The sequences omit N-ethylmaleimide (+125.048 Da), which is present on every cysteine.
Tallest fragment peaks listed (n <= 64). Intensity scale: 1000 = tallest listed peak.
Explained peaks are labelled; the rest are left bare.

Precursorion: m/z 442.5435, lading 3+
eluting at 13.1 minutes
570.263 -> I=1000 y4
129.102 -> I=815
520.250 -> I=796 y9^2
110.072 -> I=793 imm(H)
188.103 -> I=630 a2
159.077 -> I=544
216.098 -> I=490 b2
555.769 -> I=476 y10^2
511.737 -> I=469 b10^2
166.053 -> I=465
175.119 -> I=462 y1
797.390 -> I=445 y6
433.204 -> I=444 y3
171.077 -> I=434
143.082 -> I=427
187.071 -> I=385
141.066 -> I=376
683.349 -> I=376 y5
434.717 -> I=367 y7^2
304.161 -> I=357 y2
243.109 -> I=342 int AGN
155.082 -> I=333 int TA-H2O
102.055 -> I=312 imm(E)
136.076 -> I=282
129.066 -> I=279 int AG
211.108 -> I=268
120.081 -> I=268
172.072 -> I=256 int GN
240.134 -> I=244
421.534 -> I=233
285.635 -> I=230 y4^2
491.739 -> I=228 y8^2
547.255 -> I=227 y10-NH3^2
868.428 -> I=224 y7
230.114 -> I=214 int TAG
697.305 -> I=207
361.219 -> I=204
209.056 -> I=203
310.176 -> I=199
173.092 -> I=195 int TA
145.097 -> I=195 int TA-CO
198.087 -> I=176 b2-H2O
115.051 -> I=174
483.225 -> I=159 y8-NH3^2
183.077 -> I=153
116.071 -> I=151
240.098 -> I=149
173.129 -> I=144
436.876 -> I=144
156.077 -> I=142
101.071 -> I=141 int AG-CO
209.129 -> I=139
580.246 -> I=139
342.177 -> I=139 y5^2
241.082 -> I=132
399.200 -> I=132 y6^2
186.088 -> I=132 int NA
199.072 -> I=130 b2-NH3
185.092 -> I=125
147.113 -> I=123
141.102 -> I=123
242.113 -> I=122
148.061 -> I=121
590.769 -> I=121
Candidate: NTAGNANLHEER
Confidence: 99%
Chemical formula: C52H84N20O21 | Calculated mass: 1324.6120 Da | Precursor mass error: -2.5 ppm | Intensity explained: 59% | From protein: SHSP domain-containing protein (hsp-43, B0M0L8) | Position in protein: 327-338 | Neutral mass: 1324.609 Da | Specificity: one end was not made by the enzyme | Residues whose order the peaks leave open: N1-T2

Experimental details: The sample originates from Caenorhabditis elegans. Study of how proteasome loss changes ubiquitinated peptides in young adult Caenorhabditis elegans. Day-5 adult worms were fed control vector RNAi or rpn-6 RNAi, and diGly-modified peptides were enriched and quantified label-free. Experimental condition: material: whole worms; genotype: wild type; time: day 5 of adulthood; extract: diGly (K-ε-GG) peptide enrichment; treatment: vector RNAi (control). Peptides were produced with trypsin as the protease. Precursors were fragmented using HCD; instrument: Q Exactive HF.